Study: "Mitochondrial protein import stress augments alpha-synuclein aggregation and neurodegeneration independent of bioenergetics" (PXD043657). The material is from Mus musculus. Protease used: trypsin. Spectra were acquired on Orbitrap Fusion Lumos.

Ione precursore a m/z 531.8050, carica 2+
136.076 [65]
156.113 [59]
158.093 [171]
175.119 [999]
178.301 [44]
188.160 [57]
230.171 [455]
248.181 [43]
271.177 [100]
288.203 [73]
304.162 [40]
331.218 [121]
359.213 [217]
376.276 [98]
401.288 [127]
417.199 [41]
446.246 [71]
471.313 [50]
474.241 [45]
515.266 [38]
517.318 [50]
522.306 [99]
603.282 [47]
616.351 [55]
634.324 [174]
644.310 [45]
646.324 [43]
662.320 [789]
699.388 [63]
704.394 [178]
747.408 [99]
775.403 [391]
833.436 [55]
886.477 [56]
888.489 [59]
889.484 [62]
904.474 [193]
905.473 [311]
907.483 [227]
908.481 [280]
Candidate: [TMT6plex]-ESSELLR
Estimated probability: 0.95
Formula: C42[13C]4H80N11[15N]O16; Precursor error: +3.3 ppm; Share of listed intensity explained: 68%; Cleavages seen: 5 of 6; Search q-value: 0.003; From protein: Rap guanine nucleotide exchange factor 4 (Rapgef4, Q9EQZ6); Location: 131-137; Organism: Mus musculus
Matched peaks: 175.119 (y1) | 662.320 (b4) | 230.171 (tag ion) | 775.403 (b5) | 359.213 (b1) | 704.394 (y6) | 634.324 (a4) | 158.093 (y1-NH3) | 401.288 (y3) | 331.218 (a1) | 271.177 (y2-NH3) | 747.408 (a5) | 288.203 (y2) | 446.246 (b2) | 889.484 (b6 isotope) | 888.489 (b6) | 644.310 (b4-H2O) | 417.199 (SSEL internal) | 515.266 (b3-H2O)